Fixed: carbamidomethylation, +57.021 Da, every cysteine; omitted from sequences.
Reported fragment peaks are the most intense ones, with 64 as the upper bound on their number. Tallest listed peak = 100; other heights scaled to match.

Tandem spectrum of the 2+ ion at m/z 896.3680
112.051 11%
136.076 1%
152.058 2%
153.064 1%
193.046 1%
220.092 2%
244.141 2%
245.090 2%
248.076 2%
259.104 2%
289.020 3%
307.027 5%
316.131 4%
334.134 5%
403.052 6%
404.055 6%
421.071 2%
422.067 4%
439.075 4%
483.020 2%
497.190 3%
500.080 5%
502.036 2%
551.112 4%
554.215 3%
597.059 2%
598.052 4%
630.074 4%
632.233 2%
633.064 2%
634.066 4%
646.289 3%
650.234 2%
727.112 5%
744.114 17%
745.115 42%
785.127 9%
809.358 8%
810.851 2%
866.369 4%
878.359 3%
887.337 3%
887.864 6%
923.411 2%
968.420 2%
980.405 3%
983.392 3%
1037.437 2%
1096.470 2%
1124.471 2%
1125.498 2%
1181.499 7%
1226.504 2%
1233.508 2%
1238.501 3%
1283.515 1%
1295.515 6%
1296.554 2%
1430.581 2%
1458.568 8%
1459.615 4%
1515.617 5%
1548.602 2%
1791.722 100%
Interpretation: GSRGGSGGSYGGGGSGGGYGGGS
Confidence: probable
Other candidates: none found
Modifications: none
Elemental formula: C69H102N26O31
Theoretical neutral mass: 1790.7204 Da
Precursor error: +0.6 ppm
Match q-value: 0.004
Protein's organism: Homo sapiens
Peptide ends: one end was not made by the enzyme
Matched peaks: 136.08 imm(Y) | 220.09 y3 | 259.10 y4-H2O | 497.19 y6 | 554.22 y7 | 866.37 b10 | 887.86 precursor-NH3²⁺ | 923.41 b11 | 980.41 b12 | 1037.44 b13 | 1181.50 b15 | 1238.50 b16 | 1295.52 b17 | 1515.62 b19 | 1791.72 precursor

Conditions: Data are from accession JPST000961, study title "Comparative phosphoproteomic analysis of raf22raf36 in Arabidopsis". The sample analysed here came from Arabidopsis thaliana. The digest was prepared with trypsin. Note that the instrument was TripleTOF 5600.